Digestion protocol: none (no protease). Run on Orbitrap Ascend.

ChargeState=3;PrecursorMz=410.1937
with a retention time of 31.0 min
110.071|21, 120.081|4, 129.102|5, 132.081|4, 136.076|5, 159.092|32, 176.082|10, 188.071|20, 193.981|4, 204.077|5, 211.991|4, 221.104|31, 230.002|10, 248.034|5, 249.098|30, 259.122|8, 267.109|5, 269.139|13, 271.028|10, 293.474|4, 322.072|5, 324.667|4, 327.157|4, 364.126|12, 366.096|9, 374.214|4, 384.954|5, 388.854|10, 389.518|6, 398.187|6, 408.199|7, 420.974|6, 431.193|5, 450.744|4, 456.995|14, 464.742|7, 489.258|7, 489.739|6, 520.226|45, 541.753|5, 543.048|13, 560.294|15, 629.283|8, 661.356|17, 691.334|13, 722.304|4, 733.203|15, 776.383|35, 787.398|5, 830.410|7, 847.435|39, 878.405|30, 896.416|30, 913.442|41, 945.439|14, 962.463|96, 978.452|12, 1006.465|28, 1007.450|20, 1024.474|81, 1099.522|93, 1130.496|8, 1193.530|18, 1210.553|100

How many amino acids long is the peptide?
It contains 9 residues.

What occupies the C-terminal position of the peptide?
That is tryptophan (W).

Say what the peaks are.
y3: 489.26
y4: 560.29
y5: 691.33
y6: 847.44
y7: 962.46
y8: 1099.52
b2: 267.11
b7: 896.42
b8: 1024.47
y6-NH3: 830.41
y7-NH3: 945.44
y8-NH3^2+: 541.75
b2-H2O: 249.10
b3-H2O: 364.13
b4-H2O: 520.23
b6-H2O: 722.30
b7-H2O: 878.41
b8-H2O: 1006.47
b8-NH3: 1007.45
imm. H: 110.07
imm. W: 159.09

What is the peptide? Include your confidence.
#1 EHDRMARQW [99%]

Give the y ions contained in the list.
y3, y4, y5, y6, y7 and y8.

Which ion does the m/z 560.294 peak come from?
At m/z 560.294 the ion is y4, which denotes the last 4 residues (ARQW), charge 1+.